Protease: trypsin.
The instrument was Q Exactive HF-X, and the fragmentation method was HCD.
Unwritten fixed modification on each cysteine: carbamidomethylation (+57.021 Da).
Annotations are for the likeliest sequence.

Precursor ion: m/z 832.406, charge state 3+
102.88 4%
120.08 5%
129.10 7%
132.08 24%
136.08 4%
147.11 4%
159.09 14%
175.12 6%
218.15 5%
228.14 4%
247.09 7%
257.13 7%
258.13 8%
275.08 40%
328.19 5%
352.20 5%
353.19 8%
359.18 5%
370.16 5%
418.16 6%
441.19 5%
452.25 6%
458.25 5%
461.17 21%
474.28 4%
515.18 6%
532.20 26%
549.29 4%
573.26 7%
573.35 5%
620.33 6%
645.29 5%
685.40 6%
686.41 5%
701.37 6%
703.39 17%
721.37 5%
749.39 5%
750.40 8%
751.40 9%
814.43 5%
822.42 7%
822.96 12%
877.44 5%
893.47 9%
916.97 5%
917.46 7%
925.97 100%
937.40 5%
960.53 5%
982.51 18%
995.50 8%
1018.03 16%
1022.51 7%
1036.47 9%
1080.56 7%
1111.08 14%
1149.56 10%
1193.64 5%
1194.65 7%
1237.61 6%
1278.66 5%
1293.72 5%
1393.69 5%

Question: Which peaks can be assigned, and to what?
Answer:
- 175.12: y1
- 549.29: y4
- 721.37: y6
- 822.42: y7
- 893.47: y8
- 1022.51: y9
- 1278.66: y11
- 1393.69: y12
- 877.44: y16^2+
- 925.97: y17^2+
- 982.51: y18^2+
- 1018.03: y19^2+
- 1111.08: y20^2+
- 275.08: b2
- 461.17: b3
- 532.20: b4
- 645.29: b5
- 916.97: y17-18^2+
- 917.46: y17-17^2+
- 515.18: b4-17
- 247.09: a2
- 258.13: internal-WA
- 359.18: internal-PGGF
- 418.16: internal-CWA
- 458.25: internal-PGGFV
- 120.08: imm F
- 159.09: imm W

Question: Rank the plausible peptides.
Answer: NCWALPGGFVDKQEATTATCLR (prob. 0.90)